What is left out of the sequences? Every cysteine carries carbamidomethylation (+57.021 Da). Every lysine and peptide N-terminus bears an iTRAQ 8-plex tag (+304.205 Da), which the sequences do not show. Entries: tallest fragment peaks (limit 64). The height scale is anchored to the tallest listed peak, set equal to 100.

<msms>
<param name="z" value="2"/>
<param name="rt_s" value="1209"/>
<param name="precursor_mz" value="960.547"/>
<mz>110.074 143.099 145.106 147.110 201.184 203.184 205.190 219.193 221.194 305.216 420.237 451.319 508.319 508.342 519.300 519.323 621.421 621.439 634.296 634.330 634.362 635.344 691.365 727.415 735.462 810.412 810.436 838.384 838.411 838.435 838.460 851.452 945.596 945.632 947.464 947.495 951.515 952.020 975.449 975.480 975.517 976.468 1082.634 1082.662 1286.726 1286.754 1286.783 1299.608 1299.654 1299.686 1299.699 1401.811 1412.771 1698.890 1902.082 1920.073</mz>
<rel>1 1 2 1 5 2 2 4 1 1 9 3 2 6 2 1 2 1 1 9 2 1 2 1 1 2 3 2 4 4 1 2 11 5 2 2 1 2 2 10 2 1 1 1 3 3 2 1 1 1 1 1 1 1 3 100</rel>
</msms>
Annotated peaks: 110.074 H immonium, 420.237 b1, 451.319 y1, 508.342 y2, 519.300 b2, 621.421 y3, 634.330 b3, 691.365 b4, 735.462 y4, 838.435 b5, 945.596 y6, 952.020 precursor-NH3^2, 975.480 b6, 1082.662 y7, 1286.754 y9, 1299.654 b9, 1412.771 b10, 1920.073 precursor
Peptide matches:
- DVDGFHPLNIGK (secure)
Molecular formula: C73[13C]14H138N22[15N]2O24
Monoisotopic mass: 1919.0726 Da
Share of listed intensity explained: 70%
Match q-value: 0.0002
Observed mass: 1919.079 Da
Residues the ladder does not order: P7-L8

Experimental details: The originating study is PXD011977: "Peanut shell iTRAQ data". Origin (species): Arachis hypogaea. The peptides result from digestion with trypsin. Acquired on TripleTOF 5600.